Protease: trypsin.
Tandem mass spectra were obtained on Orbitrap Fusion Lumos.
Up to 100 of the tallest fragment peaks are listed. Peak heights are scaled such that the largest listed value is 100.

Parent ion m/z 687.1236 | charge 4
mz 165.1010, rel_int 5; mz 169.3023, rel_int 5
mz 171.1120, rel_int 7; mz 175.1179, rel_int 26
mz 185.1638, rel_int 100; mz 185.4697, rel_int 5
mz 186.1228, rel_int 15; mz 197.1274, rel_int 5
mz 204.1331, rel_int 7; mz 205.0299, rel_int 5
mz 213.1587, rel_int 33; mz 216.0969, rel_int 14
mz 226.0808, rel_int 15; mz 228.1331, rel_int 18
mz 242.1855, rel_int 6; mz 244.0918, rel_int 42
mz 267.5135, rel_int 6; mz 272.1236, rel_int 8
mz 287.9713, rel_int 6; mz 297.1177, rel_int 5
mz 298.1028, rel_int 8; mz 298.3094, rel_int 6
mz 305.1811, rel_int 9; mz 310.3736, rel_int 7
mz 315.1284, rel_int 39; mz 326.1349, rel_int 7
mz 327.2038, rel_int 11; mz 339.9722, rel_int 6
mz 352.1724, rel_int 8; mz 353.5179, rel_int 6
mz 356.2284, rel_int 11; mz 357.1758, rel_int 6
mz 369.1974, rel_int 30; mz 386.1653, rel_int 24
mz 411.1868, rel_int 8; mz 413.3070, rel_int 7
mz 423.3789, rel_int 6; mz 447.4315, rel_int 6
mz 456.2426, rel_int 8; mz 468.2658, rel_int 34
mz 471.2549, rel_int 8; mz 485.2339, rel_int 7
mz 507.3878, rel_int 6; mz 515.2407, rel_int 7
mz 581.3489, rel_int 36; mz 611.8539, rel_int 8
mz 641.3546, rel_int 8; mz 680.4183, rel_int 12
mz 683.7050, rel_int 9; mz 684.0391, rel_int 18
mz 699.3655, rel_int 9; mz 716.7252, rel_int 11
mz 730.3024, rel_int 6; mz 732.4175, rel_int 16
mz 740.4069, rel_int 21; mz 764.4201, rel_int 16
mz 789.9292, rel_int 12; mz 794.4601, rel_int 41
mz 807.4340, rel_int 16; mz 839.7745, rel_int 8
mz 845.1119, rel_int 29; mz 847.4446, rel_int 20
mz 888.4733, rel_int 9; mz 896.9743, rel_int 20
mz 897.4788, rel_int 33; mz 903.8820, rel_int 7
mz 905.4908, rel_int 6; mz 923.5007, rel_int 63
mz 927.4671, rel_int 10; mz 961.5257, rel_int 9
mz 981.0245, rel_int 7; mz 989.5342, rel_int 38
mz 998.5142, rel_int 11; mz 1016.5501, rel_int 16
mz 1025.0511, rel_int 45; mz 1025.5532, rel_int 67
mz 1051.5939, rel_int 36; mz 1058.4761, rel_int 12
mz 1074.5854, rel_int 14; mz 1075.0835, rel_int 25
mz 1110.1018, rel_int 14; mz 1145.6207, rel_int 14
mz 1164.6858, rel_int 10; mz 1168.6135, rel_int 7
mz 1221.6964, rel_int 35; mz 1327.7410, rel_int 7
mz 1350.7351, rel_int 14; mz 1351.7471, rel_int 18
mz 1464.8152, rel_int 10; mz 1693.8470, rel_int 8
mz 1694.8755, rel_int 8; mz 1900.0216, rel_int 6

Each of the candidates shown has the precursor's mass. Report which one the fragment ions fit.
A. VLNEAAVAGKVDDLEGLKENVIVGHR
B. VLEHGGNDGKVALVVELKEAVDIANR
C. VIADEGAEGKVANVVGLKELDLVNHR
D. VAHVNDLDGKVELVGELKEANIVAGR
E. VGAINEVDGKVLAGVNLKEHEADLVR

Option A. b and y ions that find a matching peak: 28 for A, 3 for B, 3 for C, 2 for D and 4 for E.

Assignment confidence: 0.99
Explained peaks: int(AV) 171.1120; y1 175.1179; a2 185.1638; int(GK) 186.1228; b2 213.1587; int(NE-CO) 216.0969; int(NE-H2O) 226.0808; int(LN) 228.1331; int(LK) 242.1855; int(NE) 244.0918; int(EAA) 272.1236; int(NEA-H2O) 297.1177; int(NEA) 315.1284; b3 327.2038; y3-NH3 352.1724; int(VAGK) 356.2284; int(LNE) 357.1758; y3 369.1974; int(NEAA) 386.1653; b4 456.2426; y4 468.2658; int(KENV) 471.2549; y5 581.3489; y6 680.4183; y19^3 683.7050; y19^3+i 684.0391; y20^3 716.7252; y13^2 732.4175; y21^3 740.4069; y14^2 789.9292; y7 794.4601; b9-H2O 807.4340; y24^3 845.1119; y15^2 847.4446; y16^2 896.9743; y16^2+i 897.4788; y8-H2O 905.4908; y8 923.5007; y18-NH3^2 981.0245; y18^2 989.5342; y19-NH3^2 1016.5501; y19^2 1025.0511; y19^2+i 1025.5532; y9 1051.5939; y20^2 1074.5854; y20^2+i 1075.0835; y21^2 1110.1018; y22^2 1145.6207; y10 1164.6858; y11 1221.6964; y12 1350.7351; y12+i 1351.7471; b17 1694.8755